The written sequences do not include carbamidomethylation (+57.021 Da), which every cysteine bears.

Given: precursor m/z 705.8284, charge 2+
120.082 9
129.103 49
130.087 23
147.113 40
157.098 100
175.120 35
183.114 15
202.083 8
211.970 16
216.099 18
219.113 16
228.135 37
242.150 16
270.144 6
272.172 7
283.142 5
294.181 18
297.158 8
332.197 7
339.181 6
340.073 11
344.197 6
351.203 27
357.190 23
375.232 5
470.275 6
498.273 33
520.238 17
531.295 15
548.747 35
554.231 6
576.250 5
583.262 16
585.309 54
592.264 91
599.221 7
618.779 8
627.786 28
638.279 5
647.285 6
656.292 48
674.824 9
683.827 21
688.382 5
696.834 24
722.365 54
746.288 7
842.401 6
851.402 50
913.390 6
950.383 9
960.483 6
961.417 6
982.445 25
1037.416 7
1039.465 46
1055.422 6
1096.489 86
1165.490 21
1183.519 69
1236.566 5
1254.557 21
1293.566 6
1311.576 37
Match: VGASGGMEHSFGFK
Estimated probability: 99%
PTMs: none | Elemental formula: C62H91N17O19S | Share of listed intensity explained: 75% | Backbone bonds with an ion: 13 of 13 | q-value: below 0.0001 | Protein: Ubiquinone/menaquinone biosynthesis C-methyltransferase UbiE (ubiE, Q576Q0) | Position in protein: 17-30 | Species: Brucella abortus | Residues whose order the peaks leave open: none
Fragment ions:
157.098 → b2
592.264 → y11++
1096.489 → y10
1183.519 → y11
585.309 → y5
722.365 → y6
851.402 → y7
129.103 → a2
656.292 → y13++
1039.465 → y9
147.113 → y1
228.135 → b3
1311.576 → y13
548.747 → y10++
498.273 → y4
627.786 → y12++
351.203 → y3
982.445 → y8
130.087 → y1-NH3
1254.557 → y12
294.181 → y2
216.099 → int GAS
520.238 → y9++
583.262 → y11-H2O++
120.082 → F immonium
202.083 → int SGG
618.779 → y12-H2O++
297.158 → b4-H2O
647.285 → y13-H2O++
1293.566 → y13-H2O
913.390 → b10

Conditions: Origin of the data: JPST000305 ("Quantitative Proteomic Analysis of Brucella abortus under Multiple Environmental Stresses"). Source species: Brucella abortus. The sample: strain: 104-M; material: cells. Proteins were proteolysed with trypsin. The instrument was Q Exactive.